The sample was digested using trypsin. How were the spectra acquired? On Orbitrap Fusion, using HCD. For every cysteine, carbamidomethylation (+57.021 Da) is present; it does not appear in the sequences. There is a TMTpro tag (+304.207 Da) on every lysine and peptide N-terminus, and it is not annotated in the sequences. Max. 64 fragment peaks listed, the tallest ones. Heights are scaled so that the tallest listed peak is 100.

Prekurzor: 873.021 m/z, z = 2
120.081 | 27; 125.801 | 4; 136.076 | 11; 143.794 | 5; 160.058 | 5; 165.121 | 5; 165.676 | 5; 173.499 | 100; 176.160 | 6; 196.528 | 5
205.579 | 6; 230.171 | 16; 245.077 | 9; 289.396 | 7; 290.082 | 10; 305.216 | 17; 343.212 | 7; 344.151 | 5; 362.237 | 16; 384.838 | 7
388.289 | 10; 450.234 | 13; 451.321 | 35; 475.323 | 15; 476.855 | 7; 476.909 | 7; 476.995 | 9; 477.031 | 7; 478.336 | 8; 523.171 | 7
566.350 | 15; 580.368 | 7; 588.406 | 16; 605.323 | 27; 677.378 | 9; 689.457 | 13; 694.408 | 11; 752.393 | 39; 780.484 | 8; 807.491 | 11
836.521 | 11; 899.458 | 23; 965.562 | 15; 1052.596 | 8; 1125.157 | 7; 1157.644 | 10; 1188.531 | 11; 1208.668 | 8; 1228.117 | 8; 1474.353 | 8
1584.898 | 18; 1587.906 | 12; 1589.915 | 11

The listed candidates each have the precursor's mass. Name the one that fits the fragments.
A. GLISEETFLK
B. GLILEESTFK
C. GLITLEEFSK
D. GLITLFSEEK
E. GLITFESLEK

E
Matched b and y ion counts: 5 for A, 5 for B, 6 for C, 7 for D and 11 for E.

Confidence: 99%
Ions assigned: 120.081 = immonium F, 305.216 = tag ion, 362.237 = b1+, 451.321 = y1+, 475.323 = b2+, 580.368 = y2+, 588.406 = b3+, 689.457 = b4+, 780.484 = y4+, 836.521 = b5+, 965.562 = b6+, 1052.596 = b7+, 1157.644 = y7+